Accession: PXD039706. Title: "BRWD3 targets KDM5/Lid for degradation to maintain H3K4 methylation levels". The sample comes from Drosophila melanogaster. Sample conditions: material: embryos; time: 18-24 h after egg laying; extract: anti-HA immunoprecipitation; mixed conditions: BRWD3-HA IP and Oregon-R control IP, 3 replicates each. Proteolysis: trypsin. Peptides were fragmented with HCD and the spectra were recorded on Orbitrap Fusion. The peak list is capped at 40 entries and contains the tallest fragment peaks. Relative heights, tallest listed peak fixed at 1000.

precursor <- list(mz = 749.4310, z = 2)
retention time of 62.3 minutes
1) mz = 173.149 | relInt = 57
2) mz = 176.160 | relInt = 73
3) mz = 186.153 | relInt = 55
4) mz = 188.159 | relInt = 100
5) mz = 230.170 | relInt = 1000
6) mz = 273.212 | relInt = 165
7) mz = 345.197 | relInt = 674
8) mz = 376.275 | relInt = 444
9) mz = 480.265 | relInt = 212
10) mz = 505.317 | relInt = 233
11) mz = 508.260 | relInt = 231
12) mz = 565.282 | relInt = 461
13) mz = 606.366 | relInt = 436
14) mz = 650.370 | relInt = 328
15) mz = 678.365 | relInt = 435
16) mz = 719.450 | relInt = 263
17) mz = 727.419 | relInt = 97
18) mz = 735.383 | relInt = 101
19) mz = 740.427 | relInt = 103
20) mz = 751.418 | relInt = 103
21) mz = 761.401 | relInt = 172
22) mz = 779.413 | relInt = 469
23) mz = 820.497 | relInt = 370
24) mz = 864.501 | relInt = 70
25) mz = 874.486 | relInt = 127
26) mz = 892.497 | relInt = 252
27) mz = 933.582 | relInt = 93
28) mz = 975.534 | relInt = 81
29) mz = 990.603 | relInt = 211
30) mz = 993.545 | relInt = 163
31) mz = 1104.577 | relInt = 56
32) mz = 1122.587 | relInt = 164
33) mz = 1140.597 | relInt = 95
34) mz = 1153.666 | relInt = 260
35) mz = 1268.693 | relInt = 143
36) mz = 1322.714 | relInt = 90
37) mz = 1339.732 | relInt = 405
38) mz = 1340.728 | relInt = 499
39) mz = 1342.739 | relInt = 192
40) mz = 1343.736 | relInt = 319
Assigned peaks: y1 +K(+229.16) (376.275); y2 +E (505.317); y3 +T (606.366); y4 +L (719.450); y5 +T (820.497); y6 +L (933.582); y7 +G (990.603); y8 +Y (1153.666); b1 +(+229.16)-D (345.197); b2 +Y (508.260); b3 +G (565.282); b4 +L (678.365); b5 +T (779.413); b6 +L (892.497); b7 +T (993.545); b8 +E (1122.587); b5-18 (761.401); b6-18 (874.486); b7-18 (975.534); b8-18 (1104.577); a2 (480.265); a4 (650.370); a5 (751.418); a6 (864.501); parent-18(2+) (740.427); tag ion (230.170)
Best candidate: (+229.16)-DYGLTLTEK(+229.16)
Confidence: 99%
Elemental formula: C62[13C]8H114N12[15N]2O21
Calculated mass: 1496.8492 Da
Precursor mass error: -1.2 ppm
Cleavages seen: 8 of 8
Protein match: Voltage-dependent anion-selective channel (porin, Q94920)
Precursor neutral mass: 1496.847 Da